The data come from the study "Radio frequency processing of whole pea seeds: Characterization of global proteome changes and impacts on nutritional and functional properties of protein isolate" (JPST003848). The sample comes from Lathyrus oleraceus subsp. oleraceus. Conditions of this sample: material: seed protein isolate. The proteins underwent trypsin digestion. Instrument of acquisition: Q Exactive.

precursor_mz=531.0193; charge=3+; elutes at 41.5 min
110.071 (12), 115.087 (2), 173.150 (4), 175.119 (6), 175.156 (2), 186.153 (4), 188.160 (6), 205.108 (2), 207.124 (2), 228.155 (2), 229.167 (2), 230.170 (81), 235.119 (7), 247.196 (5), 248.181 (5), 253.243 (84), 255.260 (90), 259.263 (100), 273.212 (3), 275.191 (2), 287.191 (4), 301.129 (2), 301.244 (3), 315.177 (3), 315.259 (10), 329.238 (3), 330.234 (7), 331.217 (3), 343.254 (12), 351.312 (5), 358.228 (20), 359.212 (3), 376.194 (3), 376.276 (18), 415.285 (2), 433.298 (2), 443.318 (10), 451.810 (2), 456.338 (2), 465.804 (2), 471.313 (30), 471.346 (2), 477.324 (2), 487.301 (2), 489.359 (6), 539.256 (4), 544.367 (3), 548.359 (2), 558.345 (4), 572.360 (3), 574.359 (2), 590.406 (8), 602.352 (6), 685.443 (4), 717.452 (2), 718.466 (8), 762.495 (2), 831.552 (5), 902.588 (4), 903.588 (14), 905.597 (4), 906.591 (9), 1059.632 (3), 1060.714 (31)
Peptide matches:
* (tmt)-LK(tmt)TEIFILR: low, 55%
* (tmt)-TK(tmt)VSDLLK(tmt): very low, 10%
Measured neutral mass: 1590.036 Da
Peak assignments under the best match: 175.12 = y1; 230.17 = cleaved tag; 315.26 = a1; 343.25 = b1; 465.80 = b4++; 548.36 = y4